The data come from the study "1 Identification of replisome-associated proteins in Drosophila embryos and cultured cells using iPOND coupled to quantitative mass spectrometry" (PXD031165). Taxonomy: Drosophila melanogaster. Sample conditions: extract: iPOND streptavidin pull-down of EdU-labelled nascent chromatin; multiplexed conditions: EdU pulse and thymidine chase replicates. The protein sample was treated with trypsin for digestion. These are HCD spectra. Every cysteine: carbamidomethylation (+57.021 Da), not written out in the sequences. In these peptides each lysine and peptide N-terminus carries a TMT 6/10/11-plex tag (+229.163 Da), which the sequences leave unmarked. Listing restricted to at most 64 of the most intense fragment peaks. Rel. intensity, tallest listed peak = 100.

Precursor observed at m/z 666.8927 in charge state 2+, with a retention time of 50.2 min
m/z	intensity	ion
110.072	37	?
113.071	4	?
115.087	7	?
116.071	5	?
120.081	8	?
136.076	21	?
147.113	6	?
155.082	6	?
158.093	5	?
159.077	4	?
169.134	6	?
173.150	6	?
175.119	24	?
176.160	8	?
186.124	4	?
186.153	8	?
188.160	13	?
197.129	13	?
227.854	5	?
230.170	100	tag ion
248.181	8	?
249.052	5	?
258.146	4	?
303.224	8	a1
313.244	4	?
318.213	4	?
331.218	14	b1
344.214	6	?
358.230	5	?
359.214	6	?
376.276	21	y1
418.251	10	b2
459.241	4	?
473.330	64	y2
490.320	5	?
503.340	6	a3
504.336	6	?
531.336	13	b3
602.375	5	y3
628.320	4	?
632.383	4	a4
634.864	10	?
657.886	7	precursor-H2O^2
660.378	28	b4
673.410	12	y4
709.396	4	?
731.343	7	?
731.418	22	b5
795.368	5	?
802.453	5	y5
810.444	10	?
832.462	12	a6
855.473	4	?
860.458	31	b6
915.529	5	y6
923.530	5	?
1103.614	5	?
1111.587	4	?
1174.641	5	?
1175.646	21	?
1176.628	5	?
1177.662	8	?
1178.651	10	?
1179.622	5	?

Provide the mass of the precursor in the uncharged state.
The expression (m/z − 1.00728) × 2 evaluates to 1331.771 Da.

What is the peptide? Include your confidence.
- TSLEAEPK (confidence 0.99)

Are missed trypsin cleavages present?
Count: 0.

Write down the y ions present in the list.
y1, y2, y3, y4, y5 and y6.